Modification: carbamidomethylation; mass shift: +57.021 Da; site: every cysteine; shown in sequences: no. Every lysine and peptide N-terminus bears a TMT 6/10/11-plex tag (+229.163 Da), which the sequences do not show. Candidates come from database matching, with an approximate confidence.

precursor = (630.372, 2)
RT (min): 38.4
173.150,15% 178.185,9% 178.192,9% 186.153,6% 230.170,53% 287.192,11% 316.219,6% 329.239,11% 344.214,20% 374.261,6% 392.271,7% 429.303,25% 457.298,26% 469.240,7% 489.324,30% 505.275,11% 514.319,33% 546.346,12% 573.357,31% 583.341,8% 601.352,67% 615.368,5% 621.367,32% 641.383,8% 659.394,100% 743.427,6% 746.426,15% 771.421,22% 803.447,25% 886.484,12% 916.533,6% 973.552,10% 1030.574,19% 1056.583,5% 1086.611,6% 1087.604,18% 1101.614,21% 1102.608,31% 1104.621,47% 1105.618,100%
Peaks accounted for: cleaved tag 230.17; b1+ 287.19; a2+ 316.22; b2+ 344.21; a3+ 429.30; b3+ 457.30; y2+ 489.32; b4+ 514.32; y3+ 546.35; a5+ 573.36; b5-H2O+ 583.34; b5+ 601.35; prec-H2O++ 621.37; y4-H2O+ 641.38; y4+ 659.39; a7+ 743.43; y5+ 746.43; b7+ 771.42; y6+ 803.45; y7+ 916.53; y8+ 973.55
Proposed peptides:
1. GGLGSP[Oxidation]GP[Oxidation]K (90%)
Mods: oxidation on P6 and oxidation on P8
Elemental formula: C49[13C]8H96N12[15N]2O17
Calculated mass: 1258.7287 Da
Bond coverage: 7 of 8
Protein: Collagen alpha-1(III) chain (COL3A1, P02461)
Residues: 732-740
Taxon: Homo sapiens
Precursor neutral mass: 1258.729 Da
Order not shown by the fragments: P8-K9

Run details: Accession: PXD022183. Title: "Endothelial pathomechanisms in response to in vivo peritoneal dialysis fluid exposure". Organism of origin: Homo sapiens. The proteins had been digested by trypsin. Spectra were acquired by HCD fragmentation; the instrument was Q Exactive.